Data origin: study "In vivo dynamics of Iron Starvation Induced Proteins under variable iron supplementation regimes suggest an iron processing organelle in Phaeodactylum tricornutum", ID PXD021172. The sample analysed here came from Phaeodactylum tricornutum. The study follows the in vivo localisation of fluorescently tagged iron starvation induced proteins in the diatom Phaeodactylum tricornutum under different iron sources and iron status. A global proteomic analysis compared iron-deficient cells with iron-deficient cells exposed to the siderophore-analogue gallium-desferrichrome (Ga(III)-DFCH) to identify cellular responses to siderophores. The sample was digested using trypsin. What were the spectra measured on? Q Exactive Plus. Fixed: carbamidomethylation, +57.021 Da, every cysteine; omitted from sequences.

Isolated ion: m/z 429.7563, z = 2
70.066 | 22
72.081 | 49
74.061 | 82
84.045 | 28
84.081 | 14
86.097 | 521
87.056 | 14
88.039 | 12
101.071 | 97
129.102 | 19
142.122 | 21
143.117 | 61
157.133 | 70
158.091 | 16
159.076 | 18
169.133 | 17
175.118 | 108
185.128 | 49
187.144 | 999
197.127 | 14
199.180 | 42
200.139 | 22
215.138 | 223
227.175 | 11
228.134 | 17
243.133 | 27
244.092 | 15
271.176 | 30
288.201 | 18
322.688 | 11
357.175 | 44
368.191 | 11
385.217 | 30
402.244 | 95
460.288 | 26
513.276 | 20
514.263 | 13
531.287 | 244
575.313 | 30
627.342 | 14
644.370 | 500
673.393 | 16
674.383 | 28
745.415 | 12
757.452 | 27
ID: TLIENIR
Estimated probability: 80%
Runners-up: TLIENLR (20%)
The sequence fits with Ile and with Leu.
Peak labels (best match): 175.118 y1, 288.201 y2, 402.244 y3, 531.287 y4, 644.370 y5, 322.688 y5(2+), 757.452 y6, 215.138 b2, 158.091 y1-17, 271.176 y2-17, 385.217 y3-17, 513.276 y4-18, 514.263 y4-17, 627.342 y5-17, 197.127 b2-18, 74.061 a1, 187.144 a2, 199.180 internal-LI-28, 200.139 internal-NI-28, 227.175 internal-LI, 228.134 internal-NI, 243.133 internal-IE, 244.092 internal-EN, 357.175 internal-IEN, 84.045 imm(E-18), 86.097 imm(L/I), 87.056 imm(N)